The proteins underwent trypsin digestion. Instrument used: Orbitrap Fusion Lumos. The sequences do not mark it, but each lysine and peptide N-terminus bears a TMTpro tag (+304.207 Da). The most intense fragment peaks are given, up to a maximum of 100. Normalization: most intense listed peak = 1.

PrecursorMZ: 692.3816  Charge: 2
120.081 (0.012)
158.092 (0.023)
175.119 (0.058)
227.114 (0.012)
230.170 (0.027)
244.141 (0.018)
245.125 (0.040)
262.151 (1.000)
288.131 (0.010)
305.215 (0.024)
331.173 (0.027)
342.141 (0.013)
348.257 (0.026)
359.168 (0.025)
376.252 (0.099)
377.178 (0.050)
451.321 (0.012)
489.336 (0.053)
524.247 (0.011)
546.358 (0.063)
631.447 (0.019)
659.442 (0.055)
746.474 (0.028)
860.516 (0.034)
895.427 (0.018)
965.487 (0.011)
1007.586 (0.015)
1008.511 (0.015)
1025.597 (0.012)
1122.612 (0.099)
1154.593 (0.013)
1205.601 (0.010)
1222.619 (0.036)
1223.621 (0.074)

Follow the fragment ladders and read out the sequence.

The 2+ precursor at m/z 692.3816 corresponds to a neutral mass of 1382.749 Da.

y series (read from the C-terminus; start 19.018, water plus a proton):
y1 175.119: +156.101 = R
y2 262.151: +87.032 = S
y3 377.178: +115.027 = a gap consistent with D
y4 524.247: +147.069 = F
y? 895.427: +371.180 = an unassigned stretch
y? 1008.511: +113.084 = L/I
From the last y ion to the intact peptide (MH+): 375.24 = A with the terminal +304.21

In the b series, reading runs from the N-terminus and begins at a proton (1.007):
b1 376.252: +375.245 = A with the terminal +304.21
b2 489.336: +113.084 = L/I
b3 546.358: +57.022 = G
b4 659.442: +113.084 = L/I
b5 746.474: +87.032 = S
b6 860.516: +114.042 = N
b7 1007.586: +147.070 = F
b8 1122.612: +115.026 = a gap consistent with D
Last b ion to MH+ minus water: 243.13 = possibly R + S (order not shown)

These singly charged ions give only part of the sequence: ALGLSNF<gap 115.026>SR. L is written for L/I.

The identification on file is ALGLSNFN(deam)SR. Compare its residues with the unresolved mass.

Gap 115.026 -> N(deam) (115.027)
The peptide's calculated mass is 1382.748 Da.

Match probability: 99%
Fragment annotation:
ion	m/z
y(2)	262.151
b(8)	1122.612
b(1)	376.252
b(3)	546.358
y(1)	175.119
b(4)	659.442
b(2)	489.336
y(3)	377.178
y(2)-NH3	245.125
b(6)	860.516
b(5)	746.474
a(1)	348.257
y(3)-H2O	359.168
tag ion	305.215
y(1)-NH3	158.092
a(4)	631.447
y(2)-H2O	244.141
y(8)	895.427
y(9)	1008.511
b(7)	1007.586
immonium F	120.081
y(4)	524.247